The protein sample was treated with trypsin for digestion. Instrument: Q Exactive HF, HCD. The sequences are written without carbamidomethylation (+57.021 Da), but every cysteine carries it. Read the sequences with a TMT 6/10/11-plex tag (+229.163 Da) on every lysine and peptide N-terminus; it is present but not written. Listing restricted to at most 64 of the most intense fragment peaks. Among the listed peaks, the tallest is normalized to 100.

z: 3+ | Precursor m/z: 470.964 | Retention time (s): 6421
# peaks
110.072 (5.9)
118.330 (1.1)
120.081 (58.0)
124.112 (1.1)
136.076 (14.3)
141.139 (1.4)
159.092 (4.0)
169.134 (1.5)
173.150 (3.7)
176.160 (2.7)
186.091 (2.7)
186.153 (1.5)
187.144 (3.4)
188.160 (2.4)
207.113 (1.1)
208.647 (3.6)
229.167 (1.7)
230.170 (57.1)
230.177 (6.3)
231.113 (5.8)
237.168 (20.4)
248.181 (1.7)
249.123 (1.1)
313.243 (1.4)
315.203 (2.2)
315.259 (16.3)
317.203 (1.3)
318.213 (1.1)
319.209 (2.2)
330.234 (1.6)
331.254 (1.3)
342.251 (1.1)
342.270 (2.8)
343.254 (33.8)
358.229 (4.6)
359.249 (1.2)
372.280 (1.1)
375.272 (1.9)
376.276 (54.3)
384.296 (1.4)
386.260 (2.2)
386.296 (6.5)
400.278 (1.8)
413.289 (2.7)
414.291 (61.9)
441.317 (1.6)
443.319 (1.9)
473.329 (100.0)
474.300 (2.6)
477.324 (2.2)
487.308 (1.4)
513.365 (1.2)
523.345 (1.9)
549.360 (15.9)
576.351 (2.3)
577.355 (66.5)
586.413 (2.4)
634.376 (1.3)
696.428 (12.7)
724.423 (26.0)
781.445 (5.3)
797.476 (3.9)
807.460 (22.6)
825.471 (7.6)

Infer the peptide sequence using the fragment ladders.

A precursor at m/z 470.964 with charge 3+ means a neutral mass of 1409.870 Da.

y ladder (C-terminus first), start = water + proton (19.018):
y1 376.276: +357.258 = K(+229.16)
y2 473.329: +97.053 = P
y3 586.413: +113.084 = L/I
Last y -> MH+ (whole peptide): 824.46 = an unresolved gap

The b ions, taken from the N-terminus, build up from a proton (1.007):
b1 343.254: +342.247 = L/I with the terminal +229.16
b2 414.291: +71.037 = A
b3 577.355: +163.064 = Y
b4 724.423: +147.068 = F
b5 825.471: +101.048 = T
Subtracting water and the last b ion from MH+: 567.40 = an unresolved gap

The peptide comes out as IAYFTLPK, calculated mass 1409.869 Da. The masses do not tell L from I, so that choice is not read from the ladders.

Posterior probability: 99%
Annotation: 120.08 -> Imm-F; 136.08 -> Imm-Y; 230.17 -> tag ion; 231.11 -> internal-FT-H2O; 237.17 -> y2++; 249.12 -> internal-FT; 315.26 -> a1; 343.25 -> b1; 359.25 -> y1-NH3; 376.28 -> y1; 386.30 -> a2; 414.29 -> b2; 473.33 -> y2; 549.36 -> a3; 577.36 -> b3; 586.41 -> y3; 696.43 -> a4; 724.42 -> b4; 797.48 -> a5; 807.46 -> b5-H2O; 825.47 -> b5